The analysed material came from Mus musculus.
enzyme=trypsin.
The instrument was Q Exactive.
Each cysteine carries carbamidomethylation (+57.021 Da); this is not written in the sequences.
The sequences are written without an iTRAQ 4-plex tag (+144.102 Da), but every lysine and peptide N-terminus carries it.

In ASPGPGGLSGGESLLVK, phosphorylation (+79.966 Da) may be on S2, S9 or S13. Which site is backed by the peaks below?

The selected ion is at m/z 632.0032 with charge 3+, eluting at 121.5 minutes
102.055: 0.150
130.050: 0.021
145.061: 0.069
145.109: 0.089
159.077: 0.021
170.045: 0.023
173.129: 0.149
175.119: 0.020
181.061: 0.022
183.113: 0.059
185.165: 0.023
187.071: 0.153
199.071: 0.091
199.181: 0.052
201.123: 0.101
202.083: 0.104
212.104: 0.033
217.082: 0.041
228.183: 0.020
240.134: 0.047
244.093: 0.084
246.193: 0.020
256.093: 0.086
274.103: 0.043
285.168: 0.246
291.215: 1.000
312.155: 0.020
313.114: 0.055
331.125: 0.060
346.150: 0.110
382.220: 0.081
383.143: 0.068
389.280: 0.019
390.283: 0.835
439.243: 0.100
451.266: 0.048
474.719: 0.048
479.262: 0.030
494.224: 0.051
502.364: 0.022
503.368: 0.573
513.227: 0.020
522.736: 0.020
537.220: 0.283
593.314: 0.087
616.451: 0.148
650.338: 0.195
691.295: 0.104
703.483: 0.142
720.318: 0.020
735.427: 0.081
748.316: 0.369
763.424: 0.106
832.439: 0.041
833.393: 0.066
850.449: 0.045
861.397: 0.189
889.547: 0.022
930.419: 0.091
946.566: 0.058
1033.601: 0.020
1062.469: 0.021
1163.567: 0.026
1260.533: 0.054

Agreement with b4 at 537.220, b7 at 748.316 and b8 at 861.397 is found for S2 but not for S9. S2, not S13, is consistent with b4 at 537.220, b7 at 748.316 and b8 at 861.397. With the modification at S2, the peptide reads AS(+79.97)PGPGGLSGGESLLVK.

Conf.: 0.99
Interpreted peaks: 102.055 = imm E, 145.061 = SG internal, 145.109 = cleaved tag, 159.077 = GE-CO internal, 173.129 = LS-CO internal, 183.113 = LS-H2O internal, 187.071 = GE internal, 199.071 = ES-H2O internal, 201.123 = LS internal, 202.083 = SGG internal, 212.104 = GPG internal, 217.082 = ES internal, 244.093 = GGE internal, 256.093 = GES-H2O internal, 274.103 = GES internal, 285.168 = b2-H3PO4, 291.215 = y1, 331.125 = SGGE internal, 382.220 = b3-H3PO4, 383.143 = b2, 390.283 = y2, 439.243 = b4-H3PO4, 479.262 = PGPGGL internal, 503.368 = y3, 537.220 = b4, 593.314 = b6-H3PO4, 616.451 = y4, 650.338 = b7-H3PO4, 691.295 = b6, 703.483 = y5, 720.318 = a7, 748.316 = b7, 763.424 = b8-H3PO4, 850.449 = b9-H3PO4, 861.397 = b8, 889.547 = y7, 930.419 = b9-H2O, 946.566 = y8, 1033.601 = y9, 1062.469 = b11, 1260.533 = b13-H2O